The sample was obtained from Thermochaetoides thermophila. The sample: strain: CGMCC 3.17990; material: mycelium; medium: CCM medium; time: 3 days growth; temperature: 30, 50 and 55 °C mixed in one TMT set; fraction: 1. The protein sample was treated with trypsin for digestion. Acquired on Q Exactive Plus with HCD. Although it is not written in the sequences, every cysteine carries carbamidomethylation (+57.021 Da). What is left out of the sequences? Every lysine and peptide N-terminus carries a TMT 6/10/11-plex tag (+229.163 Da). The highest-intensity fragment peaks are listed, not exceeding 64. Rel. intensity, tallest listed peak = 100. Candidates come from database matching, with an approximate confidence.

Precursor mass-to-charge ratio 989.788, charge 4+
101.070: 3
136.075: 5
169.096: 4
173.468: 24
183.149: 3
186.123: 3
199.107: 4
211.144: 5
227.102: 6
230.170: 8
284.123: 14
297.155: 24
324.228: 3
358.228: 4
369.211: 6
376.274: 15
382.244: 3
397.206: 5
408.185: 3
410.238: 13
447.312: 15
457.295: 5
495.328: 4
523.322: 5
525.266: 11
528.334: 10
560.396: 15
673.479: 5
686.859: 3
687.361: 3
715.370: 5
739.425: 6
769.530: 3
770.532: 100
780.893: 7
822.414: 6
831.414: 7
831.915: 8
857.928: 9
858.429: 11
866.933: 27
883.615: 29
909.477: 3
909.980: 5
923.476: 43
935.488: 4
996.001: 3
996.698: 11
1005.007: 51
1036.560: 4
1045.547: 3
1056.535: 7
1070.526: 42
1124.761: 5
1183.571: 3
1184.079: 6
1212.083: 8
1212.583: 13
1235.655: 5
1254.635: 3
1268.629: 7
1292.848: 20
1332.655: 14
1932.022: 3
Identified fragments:
101.070  immonium Q
136.075  immonium Y
169.096  internal-AP
183.149  internal-LP-CO
199.107  internal-PE-CO
211.144  internal-LP
227.102  internal-PE
230.170  tag ion
284.123  internal-PEG
297.155  internal-QPA
324.228  internal-ILP
358.228  b1
376.274  y1
397.206  internal-PEGI
410.238  internal-IQPA
447.312  y2
457.295  b2
523.322  internal-PAQIL
525.266  internal-PEGIQ
528.334  b3
560.396  y3
673.479  y4
686.859  b11^2
687.361  b11^2 isotope
715.370  b12^2
739.425  b5
770.532  y5
780.893  b13^2
822.414  b14-H2O^2
831.414  b14^2
831.915  b14^2 isotope
857.928  b15-H2O^2
858.429  b15-H2O^2 isotope
866.933  b15^2
883.615  y6
923.476  b16^2
996.001  b17-H2O^2
996.698  y7
1005.007  b17^2
1036.560  b8
1070.526  b18^2
1124.761  y8
1183.571  b20^2
1184.079  b20^2 isotope
1212.083  b21^2
1212.583  b21^2 isotope
1235.655  b10
1268.629  b22^2
1292.848  y10
1332.655  b23^2
What it could be:
1) QVAPNPAEQAHGMTAIYMPEGIQPAQILPILAK | 99%
Formula: C173[13C]8H293N43[15N]2O49S2
Matched intensity: 90%
Bonds covered: 26 of 32
Stretches of unproven order: P4-N5, P6-E8, Q9-A10, P19-E20, P24-A25